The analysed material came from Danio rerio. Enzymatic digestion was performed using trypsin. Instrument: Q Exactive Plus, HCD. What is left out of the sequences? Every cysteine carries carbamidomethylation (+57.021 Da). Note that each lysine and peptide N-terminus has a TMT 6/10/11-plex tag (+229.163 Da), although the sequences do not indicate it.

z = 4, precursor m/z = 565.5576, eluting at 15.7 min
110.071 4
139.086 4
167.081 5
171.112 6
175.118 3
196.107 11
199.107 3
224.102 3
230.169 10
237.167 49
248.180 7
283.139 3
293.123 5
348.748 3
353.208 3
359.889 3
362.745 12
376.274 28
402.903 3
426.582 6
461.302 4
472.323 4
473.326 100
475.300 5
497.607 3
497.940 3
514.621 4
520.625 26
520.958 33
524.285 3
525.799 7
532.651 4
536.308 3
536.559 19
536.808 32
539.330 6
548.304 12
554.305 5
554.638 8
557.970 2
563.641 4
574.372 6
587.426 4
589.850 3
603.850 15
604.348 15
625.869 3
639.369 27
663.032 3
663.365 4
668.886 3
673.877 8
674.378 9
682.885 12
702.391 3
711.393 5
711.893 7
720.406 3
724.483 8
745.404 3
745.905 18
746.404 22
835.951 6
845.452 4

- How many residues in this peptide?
  It contains 14 residues.

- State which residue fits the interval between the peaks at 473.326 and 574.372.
  Gap of 101.046 observed, consistent with residue mass 101.048 for threonine (T).

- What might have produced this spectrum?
  KHPQQEASGS[Phospho]PTPK
Match probability: 90%
Competing matches: KHPQQEAS[Phospho]GSPTPK (10%)

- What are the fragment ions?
  Imm-H at 110.071, internal-PT-CO at 171.112, internal-PT at 199.107, tag ion at 230.169, y2++ at 237.167, b5+++ at 359.889, b2++ at 362.745, y1 at 376.274, b6+++ at 402.903, b7+++ at 426.582, y2 at 473.326, b4++ at 475.300, b5++ at 539.330, y3 at 574.372, b1 at 587.426, b6++ at 603.850, b6++ isotope at 604.348, b7++ at 639.369, b8-H2O++ at 673.877, b8-NH3++ at 674.378, b8++ at 682.885, b9-H2O++ at 702.391, b9++ at 711.393, b9++ isotope at 711.893, b2 at 724.483, b10-H3PO4++ at 745.905, b10-H3PO4++ isotope at 746.404

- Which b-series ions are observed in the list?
  b1, b2, b4, b5, b6, b7, b8 and b9.

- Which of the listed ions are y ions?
  y1, y2 and y3.